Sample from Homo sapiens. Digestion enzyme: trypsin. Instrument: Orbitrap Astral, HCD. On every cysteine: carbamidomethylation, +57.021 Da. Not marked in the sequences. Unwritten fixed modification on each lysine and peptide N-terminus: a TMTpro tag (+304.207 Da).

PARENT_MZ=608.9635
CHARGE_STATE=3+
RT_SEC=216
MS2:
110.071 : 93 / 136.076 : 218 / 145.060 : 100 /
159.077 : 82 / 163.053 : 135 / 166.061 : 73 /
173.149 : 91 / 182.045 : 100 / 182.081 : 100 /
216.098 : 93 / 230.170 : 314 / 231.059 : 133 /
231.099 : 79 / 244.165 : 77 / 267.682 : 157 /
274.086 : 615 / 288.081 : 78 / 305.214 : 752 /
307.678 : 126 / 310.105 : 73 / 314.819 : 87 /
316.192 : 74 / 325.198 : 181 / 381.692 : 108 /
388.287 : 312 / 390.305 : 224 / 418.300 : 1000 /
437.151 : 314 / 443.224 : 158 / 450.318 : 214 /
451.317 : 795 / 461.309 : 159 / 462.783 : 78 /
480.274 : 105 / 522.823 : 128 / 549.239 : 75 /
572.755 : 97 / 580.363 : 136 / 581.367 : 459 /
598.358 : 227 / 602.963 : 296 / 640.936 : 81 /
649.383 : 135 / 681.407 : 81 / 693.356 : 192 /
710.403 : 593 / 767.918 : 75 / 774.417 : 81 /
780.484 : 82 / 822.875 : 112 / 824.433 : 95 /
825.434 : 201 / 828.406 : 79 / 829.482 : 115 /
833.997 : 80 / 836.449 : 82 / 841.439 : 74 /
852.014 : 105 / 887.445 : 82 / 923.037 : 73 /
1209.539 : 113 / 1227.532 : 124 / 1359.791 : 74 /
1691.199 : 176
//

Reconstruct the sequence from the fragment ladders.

Precursor at m/z 608.9635 and 3+, hence neutral mass 1823.869 Da.

The y ions, taken from the C-terminus, build up from water plus a proton (19.018):
y1 451.317: +432.299 = K(+304.21)
y2 598.358: +147.041 = M(+15.99)
y4 828.406: +230.048 = a gap consistent with D + D
Last y ion to whole peptide (MH+): 996.47 = an unresolved gap

From a start of one proton (1.007), the b ions read from the N-terminal end:
b1 418.300: +417.293 = L/I with the terminal +304.21
b2 581.367: +163.067 = Y
b3 710.403: +129.036 = E
b4 825.434: +115.031 = D
b ion 1227.532: +402.098 = an unresolved gap
Going from the last b ion to the whole peptide (MH+ minus water): 579.33 = a mass that would fit K(+304.21) + M(+15.99)

From b 825.434, y 828.406 and the neutral mass: 172.04 = a mass that would fit D + G

Reading, N- to C-terminus: LYED[172.04][230.048]M[Oxidation]K (unresolved stretches are given as masses). Any L could be I.

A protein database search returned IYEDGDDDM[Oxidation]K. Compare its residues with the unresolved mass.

172.04: GD, 172.048 by calculation
230.048: DD, 230.054 by calculation
The peptide's calculated mass is 1823.874 Da.

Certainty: 0.99
Assigned peaks: b1 (418.300), y1 (451.317), cleaved tag (305.214), b3 (710.403), b2 (581.367), parent-H2O 3+ (602.963), y2 (598.358), a1 (390.305), immonium Y (136.076), b4 (825.434), y3-CH4SO (649.383), b8 (1227.532), b8-H2O (1209.539), y4 (828.406), int. DGD (288.081), y7-H2O 2+ (549.239)